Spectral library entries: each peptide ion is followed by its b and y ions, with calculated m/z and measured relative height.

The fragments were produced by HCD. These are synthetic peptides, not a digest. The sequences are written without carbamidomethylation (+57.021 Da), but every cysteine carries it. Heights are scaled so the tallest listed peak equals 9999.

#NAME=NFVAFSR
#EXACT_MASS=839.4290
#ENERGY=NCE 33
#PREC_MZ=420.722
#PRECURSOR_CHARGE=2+
x=175.119 y=3881 = y1 | x=262.119 y=1479 = b2 | x=262.151 y=914 = y2 | x=361.187 y=684 = b3 |
x=409.219 y=2345 = y3 | x=480.257 y=9999 = y4 | x=579.325 y=8002 = y5 | x=726.393 y=474 = y6

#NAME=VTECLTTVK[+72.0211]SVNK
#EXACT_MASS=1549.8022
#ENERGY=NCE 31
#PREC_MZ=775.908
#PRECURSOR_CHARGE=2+
x=147.113 y=6645 = y1 | x=201.123 y=8539 = b2 | x=261.156 y=7861 = y2 | x=330.166 y=1438 = b3 |
x=360.224 y=1440 = y3 | x=424.248 y=847 = y7²⁺ | x=447.256 y=7450 = y4 | x=645.834 y=2113 = b11²⁺ |
x=647.372 y=7128 = y5 | x=746.441 y=3413 = y6 | x=805.376 y=4079 = b7 | x=847.488 y=4138 = y7 |
x=904.444 y=1179 = b8 | x=948.536 y=9999 = y8 | x=1061.620 y=888 = y9 | x=1404.704 y=275 = b12

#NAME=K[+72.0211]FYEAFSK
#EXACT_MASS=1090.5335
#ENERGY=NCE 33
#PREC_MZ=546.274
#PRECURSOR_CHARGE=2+
x=147.113 y=1311 = y1 | x=234.145 y=3669 = y2 | x=348.192 y=2322 = b2 | x=381.213 y=2712 = y3 |
x=452.250 y=3818 = y4 | x=511.255 y=964 = b3 | x=581.293 y=2539 = y5 | x=640.298 y=356 = b4 |
x=711.335 y=362 = b5 | x=744.356 y=9999 = y6 | x=891.425 y=5327 = y7

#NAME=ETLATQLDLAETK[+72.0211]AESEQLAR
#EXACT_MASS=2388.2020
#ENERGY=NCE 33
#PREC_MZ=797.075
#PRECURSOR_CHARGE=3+
x=175.119 y=2922 = y1 | x=231.098 y=700 = b2 | x=246.156 y=1763 = y2 | x=344.182 y=764 = b3 |
x=359.240 y=947 = y3 | x=415.219 y=464 = b4 | x=487.299 y=1532 = y4 | x=616.341 y=3132 = y5 |
x=644.325 y=619 = b6 | x=703.373 y=4397 = y6 | x=757.409 y=342 = b7 | x=832.416 y=5956 = y7 |
x=872.436 y=1106 = b8 | x=873.449 y=314 = y15²⁺ | x=903.453 y=9999 = y8 | x=1056.557 y=287 = b10 |
x=1103.569 y=2878 = y9 | x=1204.617 y=1637 = y10 | x=1286.647 y=379 = b12 | x=1333.659 y=947 = y11 |
x=1404.697 y=978 = y12

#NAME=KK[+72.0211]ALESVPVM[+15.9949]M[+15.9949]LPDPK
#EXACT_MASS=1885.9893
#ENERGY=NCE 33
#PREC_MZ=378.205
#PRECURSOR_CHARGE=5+
x=147.113 y=8993 = y1 | x=358.686 y=1579 = y6²⁺ | x=359.193 y=3598 = y3 | x=716.365 y=9999 = y6 |
x=716.383 y=9999 = b12²⁺

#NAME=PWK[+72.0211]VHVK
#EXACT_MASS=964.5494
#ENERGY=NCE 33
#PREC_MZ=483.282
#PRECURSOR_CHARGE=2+
x=147.113 y=6371 = y1 | x=246.181 y=3186 = y2 | x=284.139 y=3591 = b2 | x=360.695 y=4543 = b5²⁺ |
x=383.240 y=4633 = y3 | x=434.756 y=1673 = y6²⁺ | x=482.309 y=3327 = y4 | x=484.255 y=3928 = b3 |
x=583.324 y=2761 = b4 | x=682.425 y=9955 = y5 | x=720.383 y=4416 = b5 | x=819.451 y=856 = b6 |
x=868.504 y=9999 = y6

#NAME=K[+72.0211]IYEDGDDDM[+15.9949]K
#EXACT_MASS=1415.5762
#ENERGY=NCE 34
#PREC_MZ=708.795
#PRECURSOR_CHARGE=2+
x=147.113 y=2925 = y1 | x=294.148 y=3942 = y2 | x=314.207 y=5703 = b2 | x=409.175 y=1404 = y3 |
x=477.271 y=1681 = b3 | x=524.202 y=1612 = y4 | x=606.313 y=391 = b4 | x=639.229 y=374 = y5 |
x=696.250 y=2922 = y6 | x=811.277 y=3266 = y7 | x=940.320 y=2612 = y8 | x=1103.383 y=9999 = y9 |
x=1216.467 y=506 = y10

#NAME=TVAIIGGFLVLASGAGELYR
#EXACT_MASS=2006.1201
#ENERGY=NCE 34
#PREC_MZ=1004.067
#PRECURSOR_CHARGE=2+
x=175.119 y=3718 = y1 | x=201.123 y=2824 = b2 | x=338.182 y=5034 = y2 | x=385.245 y=2494 = b4 |
x=451.266 y=6049 = y3 | x=498.329 y=807 = b5 | x=555.350 y=792 = b6 | x=580.309 y=4336 = y4 |
x=612.372 y=6186 = b7 | x=637.330 y=580 = y5 | x=923.458 y=9999 = y9 | x=1622.890 y=1600 = y16

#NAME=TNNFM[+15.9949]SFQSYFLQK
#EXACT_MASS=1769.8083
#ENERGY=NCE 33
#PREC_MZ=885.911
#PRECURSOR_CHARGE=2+
x=147.113 y=5678 = y1 | x=216.098 y=9999 = b2 | x=275.171 y=3530 = y2 | x=330.141 y=2861 = b3 |
x=388.255 y=8173 = y3 | x=477.209 y=1794 = b4 | x=535.324 y=6113 = y4 | x=698.387 y=2666 = y5 |
x=785.419 y=4992 = y6 | x=913.478 y=2416 = y7 | x=1060.546 y=2269 = y8 | x=1147.578 y=7836 = y9 |
x=1294.614 y=2588 = y10